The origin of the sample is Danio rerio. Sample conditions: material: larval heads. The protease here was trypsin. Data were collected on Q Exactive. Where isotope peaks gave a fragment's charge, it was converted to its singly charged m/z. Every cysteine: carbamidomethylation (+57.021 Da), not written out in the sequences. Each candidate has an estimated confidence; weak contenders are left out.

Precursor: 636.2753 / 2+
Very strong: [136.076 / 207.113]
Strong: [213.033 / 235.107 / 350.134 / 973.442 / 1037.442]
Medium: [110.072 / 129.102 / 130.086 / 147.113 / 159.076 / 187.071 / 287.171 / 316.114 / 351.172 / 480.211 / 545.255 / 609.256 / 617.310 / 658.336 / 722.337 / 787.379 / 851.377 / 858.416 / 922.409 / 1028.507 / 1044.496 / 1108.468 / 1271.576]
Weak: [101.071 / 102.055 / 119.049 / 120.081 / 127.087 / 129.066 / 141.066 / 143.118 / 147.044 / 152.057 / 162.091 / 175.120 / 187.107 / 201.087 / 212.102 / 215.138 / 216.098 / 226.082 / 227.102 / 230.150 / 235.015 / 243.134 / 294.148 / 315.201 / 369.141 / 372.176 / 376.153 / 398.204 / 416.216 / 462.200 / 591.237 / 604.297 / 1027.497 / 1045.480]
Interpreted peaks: 136.076 is imm Y; 207.113 is a2; 973.442 is y9-64; 1037.442 is y9; 235.107 is b2; 350.134 is b3; 147.113 is y1; 129.102 is y1-18; 722.337 is y6; 658.336 is y6-64; 609.256 is y5; 851.377 is y7; 1108.468 is y10; 351.172 is y3; 480.211 is y4; 159.076 is internal-AD-28; 130.086 is y1-17; 787.379 is y7-64; 858.416 is y8-64; 922.409 is y8; 316.114 is internal-DAE; 187.071 is internal-AD; 545.255 is y5-64; 287.171 is y3-64; 215.138 is internal-EL-28; 102.055 is imm E; 243.134 is internal-EL; 201.087 is internal-AE; 294.148 is y2; 416.216 is y4-64; 591.237 is y5-18; 462.200 is y4-18; 230.150 is y2-64; 372.176 is internal-ELE
Top hit: YADAELEEGM(ox)K
Confidence: 0.99
Runners-up: none
Modified residues: oxidation on M10 | Theoretical neutral mass: 1270.5387 Da | Precursor error: -2.1 ppm | Intensity explained: 79% | Bonds covered: 10 of 10 | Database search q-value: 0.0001 | Taxon: Danio rerio | Neutral mass: 1270.536 Da